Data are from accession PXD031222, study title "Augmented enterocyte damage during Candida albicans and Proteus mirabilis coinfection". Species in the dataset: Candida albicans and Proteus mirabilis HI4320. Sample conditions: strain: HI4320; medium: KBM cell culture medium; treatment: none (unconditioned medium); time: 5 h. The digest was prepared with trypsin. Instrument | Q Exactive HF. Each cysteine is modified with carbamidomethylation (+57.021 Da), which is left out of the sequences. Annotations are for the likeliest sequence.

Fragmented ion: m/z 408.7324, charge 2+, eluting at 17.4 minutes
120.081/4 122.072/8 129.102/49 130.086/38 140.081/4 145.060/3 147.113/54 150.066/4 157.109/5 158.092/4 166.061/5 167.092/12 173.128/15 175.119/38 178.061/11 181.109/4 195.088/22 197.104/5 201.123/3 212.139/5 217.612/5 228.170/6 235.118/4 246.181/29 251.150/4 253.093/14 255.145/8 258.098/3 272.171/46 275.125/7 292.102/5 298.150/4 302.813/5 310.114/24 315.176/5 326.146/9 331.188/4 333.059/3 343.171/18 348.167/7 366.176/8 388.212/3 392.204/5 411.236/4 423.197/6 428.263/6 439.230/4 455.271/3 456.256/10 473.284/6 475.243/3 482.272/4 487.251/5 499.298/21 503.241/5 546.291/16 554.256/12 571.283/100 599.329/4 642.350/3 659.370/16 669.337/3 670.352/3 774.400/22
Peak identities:
- y(1) +K, 147.113
- y(2) +V, 246.181
- b(3) +RGE, 343.171
- b(4) +I, 456.256
- b(5) +D, 571.283
- b(6) +V, 670.352
- y(1)-H2O, 129.102
- y(1)-NH3, 130.086
- y(2)-H2O, 228.170
- y(6)-H2O, 642.350
- b(2)-NH3, 197.104
- b(3)-NH3, 326.146
- b(4)-NH3, 439.230
- b(5)-NH3, 554.256
- a(3), 315.176
- a(4), 428.263
Top hit: RGEIDVK
Confidence in the match: 98%
Alternative assignments: none in contention
Mods: none; Molecular formula: C34H61N11O12; Backbone bonds with an ion: 4 of 6; From protein: Pyruvate dehydrogenase E1 component (aceE, B4F0Y8); Taxon: Proteus mirabilis; Measured neutral mass: 815.450 Da; Order not shown by the fragments: R1-E3